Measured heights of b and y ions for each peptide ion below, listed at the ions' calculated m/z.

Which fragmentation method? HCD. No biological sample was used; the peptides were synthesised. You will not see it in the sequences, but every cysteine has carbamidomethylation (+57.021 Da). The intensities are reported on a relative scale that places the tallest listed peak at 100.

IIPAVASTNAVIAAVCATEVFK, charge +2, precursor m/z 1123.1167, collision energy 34
147.113	32	y1
227.175	27	b2
294.181	34	y2
393.250	19	y3
395.265	15	b4
494.334	9	b5
522.292	17	y4
623.340	30	y5
694.377	26	y6
854.408	59	y7
925.988	9	y18 2+
953.476	32	y8
1010.033	9	y20 2+
1024.513	46	y9
1095.550	100	y10
1208.634	87	y11
1307.703	51	y12
1378.740	30	y13
1492.783	26	y14
1593.830	25	y15
1680.863	38	y16
1751.900	29	y17

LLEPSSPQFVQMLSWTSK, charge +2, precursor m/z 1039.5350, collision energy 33
147.113	18	y1
227.175	100	b2
234.145	37	y2
335.193	55	y3
356.218	22	b3
453.271	2	b4
521.272	39	y4
608.304	79	y5
627.335	6	b6
721.388	38	y6
726.371	47	y12 2+
769.887	8	y13 2+
852.428	47	y7
861.930	29	y15 2+
980.487	70	y8
1079.555	62	y9
1226.624	71	y10
1226.642	71	b11
1354.682	15	y11
1451.735	100	y12
1538.767	22	y13
1625.799	13	y14
1722.852	36	y15
1851.895	2	y16

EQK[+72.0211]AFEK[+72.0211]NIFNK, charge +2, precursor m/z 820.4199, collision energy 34
147.113	54	y1
258.108	19	b2
261.156	75	y2
408.224	100	y3
458.225	35	b3
521.308	28	y4
635.351	40	y5
835.467	53	y6
964.510	65	y7
1111.578	98	y8
1182.615	88	y9
1382.731	27	y10

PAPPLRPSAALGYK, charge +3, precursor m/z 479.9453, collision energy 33
147.113	30	y1
169.097	33	b2
266.150	1	b3
310.176	15	y2
367.198	19	y3
479.777	3	b10 2+
480.282	7	y4
481.775	2	y9 2+
538.317	6	y10 2+
551.319	3	y5
586.843	100	y11 2+
622.356	2	y6
635.369	88	y12 2+
670.888	22	y13 2+
806.441	6	y8
958.547	1	b10
962.542	3	y9
1075.626	2	y10
1128.652	2	b12
1172.679	14	y11

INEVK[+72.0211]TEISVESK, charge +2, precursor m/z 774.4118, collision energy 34
147.113	11	y1
228.134	76	b2
234.145	35	y2
357.177	92	b3
363.187	26	y3
456.245	12	b4
462.256	15	y4
546.793	7	y9 2+
549.288	60	y5
596.327	3	y10 2+
662.372	25	y6
791.415	35	y7
892.462	100	y8
1092.578	97	y9
1191.647	36	y10
1320.689	22	y11
1434.732	8	y12

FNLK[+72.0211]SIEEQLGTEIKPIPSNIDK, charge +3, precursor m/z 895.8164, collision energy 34
147.113	18	y1
262.119	100	b2
262.140	15	y2
375.203	24	b3
375.224	4	y3
489.267	4	y4
506.295	4	y9 2+
575.319	7	b4
662.351	3	b5
673.352	86	y6
706.393	4	y13 2+
762.935	6	y14 2+
786.436	5	y7
826.965	7	y15 2+
883.488	63	y8
891.486	7	y16 2+
956.007	14	y17 2+
1011.583	20	y9
1033.520	3	b8
1056.065	24	y19 2+
1124.667	10	y10
1156.113	4	b20 2+
1156.123	4	y20 2+
1212.655	4	b21 2+
1212.665	4	y21 2+
1253.710	6	y11
1354.758	9	y12
1411.779	33	y13
1524.863	12	y14

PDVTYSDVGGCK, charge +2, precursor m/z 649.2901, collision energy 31
147.113	20	y1
213.087	100	b2
307.143	8	y2
312.155	25	b3
318.145	1	y6 2+
364.165	2	y3
413.203	17	b4
421.186	30	y4
443.192	2	y8 2+
520.255	27	y5
543.250	4	y10 2+
576.266	2	b5
635.282	17	y6
663.298	1	b6
722.314	22	y7
778.325	1	b7
885.377	20	y8
986.425	17	y9
1085.493	3	y10
1200.520	3	y11

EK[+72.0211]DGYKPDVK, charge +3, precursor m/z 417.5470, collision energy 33
147.113	69	y1
229.634	10	y4 2+
246.181	100	y2
330.166	8	b2
361.208	9	y3
403.724	9	y7 2+
458.261	64	y4
461.237	6	y8 2+
586.356	11	y5
921.468	3	y8

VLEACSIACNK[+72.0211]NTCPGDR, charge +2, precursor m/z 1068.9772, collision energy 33
175.119	40	y1
213.160	35	b2
342.202	28	b3
347.167	8	y3
413.239	17	b4
444.220	100	y4

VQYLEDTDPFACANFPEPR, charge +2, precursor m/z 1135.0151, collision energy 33
175.119	6	y1
228.134	70	b2
272.172	38	y2
391.198	35	b3
401.214	1	y3
498.267	28	y4
504.282	4	b4
645.336	13	y5
759.378	7	y6
830.416	11	y7
990.446	19	y8
1061.479	14	b9
1061.483	14	y9
1208.547	6	b10
1208.552	6	y10
1305.604	100	y11
1420.631	15	y12
1521.679	8	y13
1636.706	10	y14
1765.749	9	y15
1878.833	2	y16